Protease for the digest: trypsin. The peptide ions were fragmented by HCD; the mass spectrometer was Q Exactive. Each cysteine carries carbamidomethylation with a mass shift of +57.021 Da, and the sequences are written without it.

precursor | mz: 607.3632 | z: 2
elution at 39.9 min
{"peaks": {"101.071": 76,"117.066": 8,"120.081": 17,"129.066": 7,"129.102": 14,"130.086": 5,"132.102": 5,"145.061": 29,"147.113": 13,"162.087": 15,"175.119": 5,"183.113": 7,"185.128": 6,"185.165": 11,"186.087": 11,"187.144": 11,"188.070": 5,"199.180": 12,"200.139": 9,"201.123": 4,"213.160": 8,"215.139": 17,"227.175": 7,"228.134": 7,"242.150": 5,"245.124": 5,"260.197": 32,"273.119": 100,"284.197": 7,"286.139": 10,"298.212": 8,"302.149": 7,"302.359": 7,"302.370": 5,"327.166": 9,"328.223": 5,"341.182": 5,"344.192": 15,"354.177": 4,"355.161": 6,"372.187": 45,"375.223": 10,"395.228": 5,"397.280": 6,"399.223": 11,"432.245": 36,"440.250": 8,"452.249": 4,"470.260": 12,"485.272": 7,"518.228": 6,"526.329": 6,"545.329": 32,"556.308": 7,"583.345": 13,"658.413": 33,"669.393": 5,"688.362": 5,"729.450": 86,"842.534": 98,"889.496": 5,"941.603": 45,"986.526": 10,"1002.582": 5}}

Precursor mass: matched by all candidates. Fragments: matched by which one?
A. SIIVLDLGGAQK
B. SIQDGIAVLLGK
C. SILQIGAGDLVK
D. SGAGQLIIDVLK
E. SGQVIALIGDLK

E - SGQVIALIGDLK.

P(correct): 99%
Identified fragments:
- 273.119: b3
- 842.534: y8
- 729.450: y7
- 101.071: Imm-Q
- 372.187: b4
- 941.603: y9
- 432.245: y4
- 658.413: y6
- 545.329: y5
- 260.197: y2
- 145.061: b2
- 344.192: a4
- 129.102: y1-18
- 147.113: y1
- 199.180: internal-LI-28
- 185.165: internal-VI-28
- 186.087: internal-GQ
- 399.223: internal-LIGD
- 286.139: internal-IGD
- 375.223: y3
- 200.139: internal-QV-28
- 298.212: internal-IAL
- 117.066: a2
- 213.160: internal-VI
- 228.134: internal-QV
- 485.272: b5
- 227.175: internal-LI
- 284.197: internal-VIA
- 556.308: b6
- 185.128: internal-IA
- 397.280: internal-VIAL
- 526.329: y10-18(2+)
- 355.161: b4-17
- 245.124: a3
- 130.086: y1-17
- 669.393: b7
- 354.177: b4-18